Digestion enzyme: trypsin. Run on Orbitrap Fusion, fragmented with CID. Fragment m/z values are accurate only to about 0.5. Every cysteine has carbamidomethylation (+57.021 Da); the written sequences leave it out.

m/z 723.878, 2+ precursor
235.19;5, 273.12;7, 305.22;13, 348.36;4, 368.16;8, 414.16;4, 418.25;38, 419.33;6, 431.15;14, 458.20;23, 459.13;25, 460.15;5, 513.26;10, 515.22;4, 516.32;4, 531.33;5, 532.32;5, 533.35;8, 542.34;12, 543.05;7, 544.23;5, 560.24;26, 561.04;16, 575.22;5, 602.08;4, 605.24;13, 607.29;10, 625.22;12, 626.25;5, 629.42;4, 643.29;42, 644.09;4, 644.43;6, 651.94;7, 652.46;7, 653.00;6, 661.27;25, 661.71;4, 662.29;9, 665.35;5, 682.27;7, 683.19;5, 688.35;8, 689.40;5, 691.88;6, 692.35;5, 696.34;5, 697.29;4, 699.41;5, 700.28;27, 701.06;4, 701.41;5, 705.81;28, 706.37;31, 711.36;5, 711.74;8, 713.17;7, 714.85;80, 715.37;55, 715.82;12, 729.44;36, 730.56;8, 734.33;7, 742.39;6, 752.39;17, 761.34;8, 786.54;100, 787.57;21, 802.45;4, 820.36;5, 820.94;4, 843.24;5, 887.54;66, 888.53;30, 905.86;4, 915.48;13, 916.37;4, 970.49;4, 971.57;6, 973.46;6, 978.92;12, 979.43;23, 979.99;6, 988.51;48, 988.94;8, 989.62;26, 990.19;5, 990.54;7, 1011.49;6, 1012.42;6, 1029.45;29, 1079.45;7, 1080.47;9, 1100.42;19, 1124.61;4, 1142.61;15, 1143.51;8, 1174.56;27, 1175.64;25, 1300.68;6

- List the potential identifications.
  GSQWTTGPTILGTK (confident, 99%)

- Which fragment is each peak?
  273.12: b3 | 305.22: y3 | 418.25: y4 | 419.33: y4+i | 431.15: a4 | 459.13: b4 | 460.15: b4+i | 513.26: y5-18 | 531.33: y5 | 532.32: a5 | 542.34: b5-18 | 560.24: b5 | 643.29: b6-18 | 661.27: b6 | 700.28: b7-18 | 711.36: y7-18 | 714.85: parent-18^2 | 729.44: y7 | 730.56: y7+i | 786.54: y8 | 787.57: y8+i | 887.54: y9 | 888.53: y9+i | 916.37: b9 | 970.49: y10-18 | 971.57: y10-17 | 988.51: y10 | 1011.49: b10-18 | 1012.42: b10-17 | 1029.45: b10 | 1124.61: b11-18 | 1142.61: b11 | 1143.51: b11+i | 1174.56: y11 | 1175.64: y11+i | 1300.68: b13

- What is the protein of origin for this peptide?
  Cytochrome b561 bacterial/Ni-hydrogenase domain-containing protein (AB1Y20_003938, A0AB34J589), residues 96 to 109.